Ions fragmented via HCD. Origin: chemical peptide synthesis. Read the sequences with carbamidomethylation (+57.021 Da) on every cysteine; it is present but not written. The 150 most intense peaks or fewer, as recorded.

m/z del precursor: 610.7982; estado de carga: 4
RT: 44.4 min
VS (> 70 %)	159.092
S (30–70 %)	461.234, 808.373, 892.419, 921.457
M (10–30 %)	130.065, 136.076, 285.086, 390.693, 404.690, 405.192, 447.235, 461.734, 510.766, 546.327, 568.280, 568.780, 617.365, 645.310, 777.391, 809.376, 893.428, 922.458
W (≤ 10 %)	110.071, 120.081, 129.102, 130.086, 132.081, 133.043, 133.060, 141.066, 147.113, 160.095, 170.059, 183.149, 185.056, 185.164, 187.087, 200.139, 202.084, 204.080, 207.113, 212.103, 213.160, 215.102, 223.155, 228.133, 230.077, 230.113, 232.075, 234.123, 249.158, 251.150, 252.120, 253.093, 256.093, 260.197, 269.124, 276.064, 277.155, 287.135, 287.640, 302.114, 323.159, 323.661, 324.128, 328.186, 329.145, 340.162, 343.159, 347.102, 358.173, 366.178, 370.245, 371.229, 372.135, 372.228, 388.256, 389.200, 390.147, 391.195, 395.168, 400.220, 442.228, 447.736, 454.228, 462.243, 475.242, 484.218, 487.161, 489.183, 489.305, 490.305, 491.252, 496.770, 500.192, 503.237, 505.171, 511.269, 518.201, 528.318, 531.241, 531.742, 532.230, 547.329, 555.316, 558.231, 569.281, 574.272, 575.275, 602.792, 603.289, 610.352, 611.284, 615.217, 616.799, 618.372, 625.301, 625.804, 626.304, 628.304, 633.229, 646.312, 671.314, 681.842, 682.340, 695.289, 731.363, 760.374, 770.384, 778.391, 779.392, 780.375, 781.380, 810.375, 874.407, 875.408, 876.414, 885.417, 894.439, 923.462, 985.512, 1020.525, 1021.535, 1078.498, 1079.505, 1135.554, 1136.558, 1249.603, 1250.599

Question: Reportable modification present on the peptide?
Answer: Negative.

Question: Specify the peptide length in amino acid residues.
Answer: 21 residues in total.

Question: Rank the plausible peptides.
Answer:
1. LHDHAAYLVDNLWDCAGTQLK (0.99)

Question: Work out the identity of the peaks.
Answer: {"110.071": "H immonium", "129.102": "y1-H2O", "130.086": "y1-NH3", "133.043": "C(cam) immonium", "136.076": "Y immonium", "147.113": "y1", "159.092": "W immonium", "160.095": "W immonium iso1", "185.164": "internal LV-CO", "200.139": "internal NL-CO", "202.084": "internal DN-CO", "204.080": "internal CA-CO", "212.103": "internal TQ-H2O", "213.160": "internal LV", "215.102": "internal VD", "223.155": "a2", "228.133": "internal NL", "230.077": "internal DN", "230.113": "internal TQ", "232.075": "internal CA", "249.158": "internal YL-CO", "251.150": "b2", "252.120": "b4²⁺", "253.093": "internal HD", "260.197": "y2", "269.124": "internal GTQ-H2O", "276.064": "internal DC", "277.155": "internal YL", "287.135": "internal GTQ", "302.114": "internal WD", "323.159": "b6²⁺", "323.661": "b6²⁺ iso1", "324.128": "internal DHA", "328.186": "internal LVD", "329.145": "internal VDN", "343.159": "internal DNL", "347.102": "internal DCA", "358.173": "internal AGTQ", "366.178": "b3", "370.245": "y3-H2O", "371.229": "y3-NH3", "372.228": "y3-NH3 iso1", "388.256": "y3", "389.200": "y7²⁺", "395.168": "internal DHAA", "400.220": "internal GTQL", "404.690": "b7²⁺", "405.192": "b7²⁺ iso1", "442.228": "internal LVDN", "461.234": "b8²⁺", "461.734": "b8²⁺ iso1", "475.242": "a4", "489.305": "y4", "490.305": "y4 iso1", "491.252": "internal YLVD", "503.237": "b4", "510.766": "b9²⁺", "511.269": "b9²⁺ iso1", "528.318": "y5-H2O", "531.241": "y9-NH3²⁺", "531.742": "y9-NH3²⁺ iso1", "546.327": "y5", "547.329": "y5 iso1", "568.280": "b10²⁺", "568.780": "b10²⁺ iso1", "569.281": "b10²⁺ iso2", "574.272": "b5", "575.275": "b5 iso1", "617.365": "y6", "618.372": "y6 iso1", "625.301": "b11²⁺", "625.804": "b11²⁺ iso1", "626.304": "b11²⁺ iso2", "645.310": "b6", "646.312": "b6 iso1", "681.842": "b12²⁺", "682.340": "b12²⁺ iso1", "777.391": "y7", "778.391": "y7 iso1", "779.392": "y7 iso2", "780.375": "a7", "781.380": "a7 iso1", "808.373": "b7", "809.376": "b7 iso1", "810.375": "b7 iso2", "874.407": "y8-H2O", "875.408": "y8-H2O iso1", "876.414": "y8-H2O iso2", "892.419": "y8", "893.428": "y8 iso1", "894.439": "y8 iso2", "921.457": "b8", "922.458": "b8 iso1", "923.462": "b8 iso2", "1020.525": "b9", "1021.535": "b9 iso1", "1078.498": "y9", "1079.505": "y9 iso1", "1135.554": "b10", "1136.558": "b10 iso1", "1249.603": "b11", "1250.599": "b11 iso1"}

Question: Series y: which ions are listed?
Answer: y1, y2, y3, y4, y5, y6, y7, y8 and y9.